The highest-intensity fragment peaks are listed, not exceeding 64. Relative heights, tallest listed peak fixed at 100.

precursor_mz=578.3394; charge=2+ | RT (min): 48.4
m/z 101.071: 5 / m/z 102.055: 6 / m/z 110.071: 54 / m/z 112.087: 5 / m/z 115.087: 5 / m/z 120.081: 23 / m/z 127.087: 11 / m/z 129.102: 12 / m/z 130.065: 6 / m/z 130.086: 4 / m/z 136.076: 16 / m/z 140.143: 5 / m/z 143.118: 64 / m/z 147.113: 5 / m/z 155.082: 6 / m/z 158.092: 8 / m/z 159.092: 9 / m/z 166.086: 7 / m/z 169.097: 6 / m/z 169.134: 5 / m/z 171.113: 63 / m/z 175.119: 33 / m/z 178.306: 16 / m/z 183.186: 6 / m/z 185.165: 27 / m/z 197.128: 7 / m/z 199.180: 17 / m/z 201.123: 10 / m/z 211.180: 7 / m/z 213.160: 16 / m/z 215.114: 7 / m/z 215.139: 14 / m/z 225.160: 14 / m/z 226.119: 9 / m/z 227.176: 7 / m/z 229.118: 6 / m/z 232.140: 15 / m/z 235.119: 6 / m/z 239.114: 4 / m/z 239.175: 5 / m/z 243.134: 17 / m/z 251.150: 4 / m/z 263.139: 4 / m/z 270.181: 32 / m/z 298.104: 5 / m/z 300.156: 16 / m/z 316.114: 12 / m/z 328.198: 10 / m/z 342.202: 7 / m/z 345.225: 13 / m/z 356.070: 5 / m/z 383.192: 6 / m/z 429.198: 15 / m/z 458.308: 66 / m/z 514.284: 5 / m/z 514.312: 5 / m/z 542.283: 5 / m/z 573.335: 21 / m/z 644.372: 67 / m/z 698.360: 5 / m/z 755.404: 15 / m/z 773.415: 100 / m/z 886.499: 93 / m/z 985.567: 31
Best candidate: GIVLEADILGR
Confidence: 99%
Mods: none; Mass error: -1.4 ppm; Bonds covered: 9 of 10; Neutral mass: 1154.664 Da; Residues the ladder does not order: G1-I2
Assigned peaks: [(102.055, "imm(E)"), (112.087, "imm(R-NH3)"), (143.118, "a2"), (158.092, "y1-NH3"), (171.113, "b2"), (175.119, "y1"), (185.165, "int IV-CO"), (199.180, "int IL-CO"), (201.123, "int DI-CO"), (213.160, "int IV"), (215.114, "y2-NH3"), (215.139, "int LE-CO"), (227.176, "int IL"), (229.118, "int DI"), (232.140, "y2"), (243.134, "int LE"), (270.181, "b3"), (298.104, "int EAD-H2O"), (300.156, "int ADI"), (316.114, "int EAD"), (328.198, "y3-NH3"), (342.202, "int VLE"), (345.225, "y3"), (429.198, "int LEAD"), (458.308, "y4"), (573.335, "y5"), (644.372, "y6"), (755.404, "y7-H2O"), (773.415, "y7"), (886.499, "y8"), (985.567, "y9")]

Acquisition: Organism(s): Scylla paramamosain. Enzymatic digestion was performed using trypsin. Fragmentation: HCD; instrument: Orbitrap Fusion Lumos.